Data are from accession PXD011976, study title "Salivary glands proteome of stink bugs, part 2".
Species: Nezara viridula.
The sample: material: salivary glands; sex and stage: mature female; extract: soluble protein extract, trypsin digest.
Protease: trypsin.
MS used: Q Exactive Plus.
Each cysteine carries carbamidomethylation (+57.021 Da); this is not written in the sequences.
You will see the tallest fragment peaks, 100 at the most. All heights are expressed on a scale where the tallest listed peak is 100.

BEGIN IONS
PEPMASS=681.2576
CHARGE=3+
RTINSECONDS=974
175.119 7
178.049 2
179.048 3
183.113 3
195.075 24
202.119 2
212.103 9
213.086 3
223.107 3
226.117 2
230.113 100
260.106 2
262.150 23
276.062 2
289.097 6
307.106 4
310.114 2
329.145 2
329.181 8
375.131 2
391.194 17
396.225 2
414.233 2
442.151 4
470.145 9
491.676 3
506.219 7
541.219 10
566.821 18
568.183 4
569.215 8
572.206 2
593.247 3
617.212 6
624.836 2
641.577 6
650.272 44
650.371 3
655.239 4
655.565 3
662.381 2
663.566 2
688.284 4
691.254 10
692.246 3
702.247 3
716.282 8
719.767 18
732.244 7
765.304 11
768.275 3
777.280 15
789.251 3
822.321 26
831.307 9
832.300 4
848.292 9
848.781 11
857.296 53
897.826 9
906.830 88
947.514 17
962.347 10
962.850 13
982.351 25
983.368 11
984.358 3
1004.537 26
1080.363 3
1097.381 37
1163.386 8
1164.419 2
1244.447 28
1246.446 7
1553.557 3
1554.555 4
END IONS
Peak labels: [(175.119, "y1 +R"), (262.150, "y2 +S"), (391.194, "y3 +E"), (506.219, "y4 +D"), (593.247, "y5 +S"), (650.272, "y6 +G"), (765.304, "y7 +D"), (822.321, "y8 +G"), (982.351, "y9 +C"), (491.676, "y9²⁺"), (1097.381, "y10 +D"), (1244.447, "y11 +F"), (691.254, "y12²⁺ +H"), (719.767, "y13²⁺ +G"), (1553.557, "y14 +D"), (777.280, "y14²⁺"), (857.296, "y15²⁺ +C"), (906.830, "y16²⁺ +V"), (230.113, "b2 +TQ"), (329.181, "b3 +V"), (768.275, "y14-H2O²⁺"), (848.292, "y15-H2O²⁺"), (848.781, "y15-NH3²⁺"), (897.826, "y16-H2O²⁺"), (962.347, "y17-NH3²⁺"), (212.103, "b2-H2O"), (213.086, "b2-NH3"), (202.119, "a2"), (260.106, "internal-VC"), (276.062, "internal-CD"), (310.114, "internal-DGH"), (375.131, "internal-VCD"), (470.145, "internal-CDGH"), (962.850, "y17-NH3²⁺+i"), (1554.555, "y14+i")]
Possible peptides:
* TQVCDGHFDCGDGSDESR, firm, 99%
Formula: C78H116N26O35S2 | Bond coverage: 16 of 17 | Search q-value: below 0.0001 | Order taken from the database: T1-Q2